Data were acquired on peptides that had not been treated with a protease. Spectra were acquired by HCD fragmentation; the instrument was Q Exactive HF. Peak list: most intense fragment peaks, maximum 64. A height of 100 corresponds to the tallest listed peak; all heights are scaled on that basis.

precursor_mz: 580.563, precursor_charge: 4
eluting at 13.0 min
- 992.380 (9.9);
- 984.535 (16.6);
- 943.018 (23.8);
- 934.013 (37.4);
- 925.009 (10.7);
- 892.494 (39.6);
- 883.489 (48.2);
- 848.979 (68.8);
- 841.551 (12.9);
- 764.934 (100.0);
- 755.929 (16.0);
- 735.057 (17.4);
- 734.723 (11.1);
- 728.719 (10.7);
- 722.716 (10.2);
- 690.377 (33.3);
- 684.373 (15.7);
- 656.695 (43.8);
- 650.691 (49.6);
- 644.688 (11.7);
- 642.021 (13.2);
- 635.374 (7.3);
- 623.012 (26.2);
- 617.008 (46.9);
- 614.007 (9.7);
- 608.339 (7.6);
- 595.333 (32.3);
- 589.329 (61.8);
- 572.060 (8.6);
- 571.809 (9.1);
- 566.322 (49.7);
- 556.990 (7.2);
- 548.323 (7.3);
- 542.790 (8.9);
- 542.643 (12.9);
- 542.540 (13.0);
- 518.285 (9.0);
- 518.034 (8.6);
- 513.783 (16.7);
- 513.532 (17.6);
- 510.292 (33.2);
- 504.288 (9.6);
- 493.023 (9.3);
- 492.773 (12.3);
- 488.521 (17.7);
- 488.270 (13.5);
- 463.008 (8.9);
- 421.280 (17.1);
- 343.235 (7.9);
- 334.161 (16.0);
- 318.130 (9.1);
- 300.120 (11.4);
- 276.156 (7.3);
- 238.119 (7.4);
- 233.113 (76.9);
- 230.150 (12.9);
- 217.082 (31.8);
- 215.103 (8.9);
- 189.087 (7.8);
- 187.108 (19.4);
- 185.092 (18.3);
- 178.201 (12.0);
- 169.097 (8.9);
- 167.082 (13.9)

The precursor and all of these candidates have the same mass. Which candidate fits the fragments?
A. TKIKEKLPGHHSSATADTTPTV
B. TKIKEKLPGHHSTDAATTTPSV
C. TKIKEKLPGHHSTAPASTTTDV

(C)
The number of matched b and y ions is 7 for A, 6 for B and 16 for C.

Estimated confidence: almost certain
What each peak is: 233.113 is y(2)+, 334.161 is y(3)+, 230.150 is b(2)+, 343.235 is b(3)+, 841.551 is b(7)+, 421.280 is b(7)++, 635.374 is b(11)++, 764.934 is b(14)++, 510.292 is b(14)+++, 542.643 is b(15)+++, 848.979 is b(16)++, 566.322 is b(16)+++, 892.494 is b(17)++, 595.333 is b(17)+++, 943.018 is b(18)++, 734.723 is b(21)+++, 215.103 is y(2)-H2O+, 755.929 is b(14)-H2O++, 883.489 is b(17)-H2O++, 934.013 is b(18)-H2O++, 984.535 is b(19)-H2O++, 169.097 is int AP, 189.087 is int ST, 217.082 is int TD, 300.120 is int TTD-H2O, 318.130 is int TTD, 735.057 is b(21)+++ isotope